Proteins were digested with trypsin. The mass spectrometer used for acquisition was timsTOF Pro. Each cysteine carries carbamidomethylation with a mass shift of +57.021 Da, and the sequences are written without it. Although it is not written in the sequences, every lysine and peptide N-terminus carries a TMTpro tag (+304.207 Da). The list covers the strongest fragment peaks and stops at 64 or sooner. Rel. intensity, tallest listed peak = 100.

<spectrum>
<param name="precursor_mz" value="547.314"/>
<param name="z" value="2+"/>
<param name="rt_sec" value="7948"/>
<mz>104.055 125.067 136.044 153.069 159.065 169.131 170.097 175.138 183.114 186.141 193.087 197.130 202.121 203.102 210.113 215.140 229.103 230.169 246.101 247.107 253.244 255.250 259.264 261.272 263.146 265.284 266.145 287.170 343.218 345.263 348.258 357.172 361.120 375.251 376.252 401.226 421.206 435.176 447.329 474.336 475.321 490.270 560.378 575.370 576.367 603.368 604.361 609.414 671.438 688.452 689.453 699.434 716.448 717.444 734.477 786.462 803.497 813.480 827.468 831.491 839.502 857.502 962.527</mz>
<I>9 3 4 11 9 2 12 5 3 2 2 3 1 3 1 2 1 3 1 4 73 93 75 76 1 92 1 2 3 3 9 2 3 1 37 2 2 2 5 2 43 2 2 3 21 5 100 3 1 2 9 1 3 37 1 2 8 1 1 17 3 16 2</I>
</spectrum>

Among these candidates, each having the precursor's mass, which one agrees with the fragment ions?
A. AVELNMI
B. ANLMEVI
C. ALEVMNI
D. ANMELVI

Pick A, AVELNMI.

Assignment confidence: near certain
Annotated peaks: imm(M) = 104.055, y2 = 263.146, a1 = 348.258, b1 = 376.252, a2 = 447.329, b2 = 475.321, y4 = 490.270, a3 = 576.367, b3 = 604.361, a4 = 689.453, b4-H2O = 699.434, b4 = 717.444, a5 = 803.497, b5-H2O = 813.480, b5 = 831.491, b6 = 962.527